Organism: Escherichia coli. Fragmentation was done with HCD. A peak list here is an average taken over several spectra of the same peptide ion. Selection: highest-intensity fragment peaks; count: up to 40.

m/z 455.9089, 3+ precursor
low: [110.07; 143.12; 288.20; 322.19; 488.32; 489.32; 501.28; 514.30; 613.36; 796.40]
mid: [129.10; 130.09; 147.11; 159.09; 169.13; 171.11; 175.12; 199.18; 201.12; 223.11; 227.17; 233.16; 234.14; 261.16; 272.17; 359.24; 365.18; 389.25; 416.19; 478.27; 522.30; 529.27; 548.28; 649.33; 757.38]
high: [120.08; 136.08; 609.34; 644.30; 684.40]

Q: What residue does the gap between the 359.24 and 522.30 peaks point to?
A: Difference 163.06, in line with tyrosine (Y) (residue mass 163.06).

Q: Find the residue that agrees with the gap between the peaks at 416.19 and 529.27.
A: The residue mass of leucine or isoleucine (L/I) is 113.08, which matches the gap of 113.08.

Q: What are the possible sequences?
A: RDSGLDISYALR
Probability: 99%

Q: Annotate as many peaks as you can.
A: y1 = 175.12 | y2 = 288.20 | y3 = 359.24 | y4 = 522.30 | y5 = 609.34 | b4 = 416.19 | b5 = 529.27 | b6 = 644.30 | b7 = 757.38 | a5 = 501.28 | internal GL-CO = 143.12 | internal GL = 171.11 | internal IS = 201.12 | imm Y = 136.08

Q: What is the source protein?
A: Ketol-acid reductoisomerase (NADP(+)) (ilvC, P05793), residues 57 to 68.